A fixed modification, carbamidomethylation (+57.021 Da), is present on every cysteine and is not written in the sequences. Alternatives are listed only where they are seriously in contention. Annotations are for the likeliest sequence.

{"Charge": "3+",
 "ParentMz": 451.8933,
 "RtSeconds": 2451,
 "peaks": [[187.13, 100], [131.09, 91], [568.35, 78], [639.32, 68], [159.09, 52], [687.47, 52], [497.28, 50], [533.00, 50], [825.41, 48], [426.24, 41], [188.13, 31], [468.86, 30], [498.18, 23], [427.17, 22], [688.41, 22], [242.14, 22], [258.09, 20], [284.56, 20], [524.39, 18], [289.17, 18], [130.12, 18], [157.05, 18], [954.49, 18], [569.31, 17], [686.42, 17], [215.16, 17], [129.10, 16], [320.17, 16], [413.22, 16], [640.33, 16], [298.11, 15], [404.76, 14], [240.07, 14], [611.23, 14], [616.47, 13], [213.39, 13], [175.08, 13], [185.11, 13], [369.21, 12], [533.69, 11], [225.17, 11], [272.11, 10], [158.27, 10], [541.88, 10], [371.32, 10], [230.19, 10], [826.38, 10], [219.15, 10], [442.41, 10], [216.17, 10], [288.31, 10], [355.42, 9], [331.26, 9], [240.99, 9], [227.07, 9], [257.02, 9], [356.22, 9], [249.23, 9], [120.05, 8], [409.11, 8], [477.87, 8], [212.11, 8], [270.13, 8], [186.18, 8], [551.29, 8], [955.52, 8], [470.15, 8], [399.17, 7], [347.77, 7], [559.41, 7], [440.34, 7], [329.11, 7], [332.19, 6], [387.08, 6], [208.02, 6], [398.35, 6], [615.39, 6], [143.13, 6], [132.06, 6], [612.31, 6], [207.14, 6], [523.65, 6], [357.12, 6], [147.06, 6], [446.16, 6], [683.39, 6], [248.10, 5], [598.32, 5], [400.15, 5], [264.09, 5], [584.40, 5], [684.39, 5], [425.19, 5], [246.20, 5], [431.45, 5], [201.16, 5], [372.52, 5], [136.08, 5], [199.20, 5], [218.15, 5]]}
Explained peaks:
mz,ion
175.08,y1 +R
289.17,y2 +N
426.24,y3 +H
497.28,y4 +A
249.23,y4^2
568.35,y5 +A
639.32,y6 +A
320.17,y6^2
825.41,y7 +W
413.22,y7^2
954.49,y8 +E
477.87,y8^2
541.88,y9^2 +Q
598.32,y10^2 +L
551.29,y5-NH3
524.39,b10-H2O^2
131.09,a2
272.11,b3 or y2-NH3
533.00,b10^2 or y9-H2O^2
498.18,y4 13C
569.31,y5 13C
640.33,y6 13C
826.38,y7 13C
955.52,y8 13C
Potential peptides:
#1 SALQEWAAAHNR: 99%
Modified residues: none
Formula: C58H88N20O18
Calculated mass: 1352.6585 Da
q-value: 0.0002
Observed mass: 1352.658 Da
Stretches of unproven order: S1-A2

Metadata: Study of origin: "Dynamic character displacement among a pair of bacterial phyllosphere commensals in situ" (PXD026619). Organisms in this study: Rhizobium sp. Leaf68 and Sphingomonas sp. Leaf257. Peptides were produced with trypsin as the protease. Instrument = Orbitrap Fusion; fragmentation = HCD. Expect fragment mass errors of up to 0.5 m/z.